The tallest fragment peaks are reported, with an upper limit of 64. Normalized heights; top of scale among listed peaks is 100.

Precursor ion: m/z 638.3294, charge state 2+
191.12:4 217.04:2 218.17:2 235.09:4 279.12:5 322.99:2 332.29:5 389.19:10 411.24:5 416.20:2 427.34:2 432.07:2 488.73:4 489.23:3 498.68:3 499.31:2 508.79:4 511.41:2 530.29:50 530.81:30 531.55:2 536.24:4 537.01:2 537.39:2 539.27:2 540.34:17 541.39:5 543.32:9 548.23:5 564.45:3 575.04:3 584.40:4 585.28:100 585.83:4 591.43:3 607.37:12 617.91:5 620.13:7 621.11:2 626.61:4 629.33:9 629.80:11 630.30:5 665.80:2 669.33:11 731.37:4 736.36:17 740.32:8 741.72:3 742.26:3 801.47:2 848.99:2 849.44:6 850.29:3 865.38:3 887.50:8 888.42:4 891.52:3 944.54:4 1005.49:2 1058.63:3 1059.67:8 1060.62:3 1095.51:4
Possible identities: {"TDPLLEAFGNAK": "very strong"}
Modifications: none
Monoisotopic mass: 1274.6507 Da
Share of listed intensity explained: 40%
Bonds covered: 8 of 11
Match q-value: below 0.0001
Protein match: Uncharacterized protein (AB1Y20_020754, A0AB34JY42)
Peak identities:
191.12 4 ?
217.04 2 b2
218.17 2 y2
235.09 4 ?
279.12 5 ?
322.99 2 ?
332.29 5 y3
389.19 10 y4
411.24 5 ?
416.20 2 ?
427.34 2 b4
432.07 2 ?
488.73 4 ?
489.23 3 ?
498.68 3 ?
499.31 2 ?
508.79 4 ?
511.41 2 ?
530.29 50 y10 2+
530.81 30 ?
531.55 2 ?
536.24 4 y5
537.01 2 ?
537.39 2 ?
539.27 2 ?
540.34 17 b5
541.39 5 b5 M+1
543.32 9 ?
548.23 5 ?
564.45 3 ?
575.04 3 ?
584.40 4 ?
585.28 100 ?
585.83 4 ?
591.43 3 ?
607.37 12 y6
617.91 5 ?
620.13 7 ?
621.11 2 ?
626.61 4 ?
629.33 9 precursor-H2O 2+
629.80 11 ?
630.30 5 ?
665.80 2 ?
669.33 11 b6
731.37 4 ?
736.36 17 y7
740.32 8 b7
741.72 3 ?
742.26 3 ?
801.47 2 ?
848.99 2 ?
849.44 6 y8
850.29 3 y8 M+1
865.38 3 ?
887.50 8 b8
888.42 4 b8 M+1
891.52 3 ?
944.54 4 ?
1005.49 2 ?
1058.63 3 b10
1059.67 8 y10
1060.62 3 y10 M+1
1095.51 4 ?

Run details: The sample was taken from Prymnesium parvum. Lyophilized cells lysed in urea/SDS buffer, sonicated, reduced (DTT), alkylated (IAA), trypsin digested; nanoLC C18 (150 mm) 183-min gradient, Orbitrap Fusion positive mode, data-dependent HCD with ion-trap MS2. Sample details: strain: 12B1; material: lyophilized cell pellet; extract: tryptic peptides (urea/SDS lysate). The proteins were cleaved with trypsin. Measured on Orbitrap Fusion (CID). Fragment m/z values are accurate only to about 0.5.